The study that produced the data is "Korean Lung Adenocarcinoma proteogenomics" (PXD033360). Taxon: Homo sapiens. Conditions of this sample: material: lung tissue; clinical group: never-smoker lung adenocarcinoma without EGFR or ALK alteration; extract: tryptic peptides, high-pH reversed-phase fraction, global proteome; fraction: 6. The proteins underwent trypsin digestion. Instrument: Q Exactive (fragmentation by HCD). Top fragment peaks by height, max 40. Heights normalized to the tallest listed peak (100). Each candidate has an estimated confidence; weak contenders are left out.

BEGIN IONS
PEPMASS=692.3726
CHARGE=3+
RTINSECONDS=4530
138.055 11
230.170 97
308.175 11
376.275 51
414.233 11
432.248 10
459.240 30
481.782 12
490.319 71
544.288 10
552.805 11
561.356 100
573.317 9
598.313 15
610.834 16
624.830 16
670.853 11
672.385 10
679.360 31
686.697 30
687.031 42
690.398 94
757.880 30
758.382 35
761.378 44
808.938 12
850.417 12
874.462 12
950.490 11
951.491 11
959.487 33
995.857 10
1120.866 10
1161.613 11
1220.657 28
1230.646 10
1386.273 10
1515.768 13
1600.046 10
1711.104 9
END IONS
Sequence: [+229.1629]-NDRYIVNGSHEANK[+229.1629]
How sure: firm
Other possibilities: -
Formula: C83[13C]8H145N25[15N]2O28; Theoretical neutral mass: 2074.0961 Da; Mass error: -0.1 ppm; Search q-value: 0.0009; Protein: Eukaryotic translation initiation factor 5 (EIF5, P55010); Measured neutral mass: 2074.096 Da
Fragment ions: 230.17 [cleaved tag], 308.18 [b3++], 376.28 [y1+], 414.23 [y5++], 459.24 [b2+], 490.32 [y2+], 544.29 [b7-NH3++], 552.81 [b7++], 561.36 [y3+], 598.31 [b3-NH3+], 624.83 [b9++], 672.39 [y4-H2O+], 686.70 [p-NH3+++], 687.03 [p-NH3+++ isotope], 690.40 [y4+], 757.88 [b11++], 758.38 [b11++ isotope], 761.38 [b4-NH3+], 808.94 [y12++], 850.42 [b13++], 874.46 [b5-NH3+], 1161.61 [b8+], 1230.65 [b9-H2O+]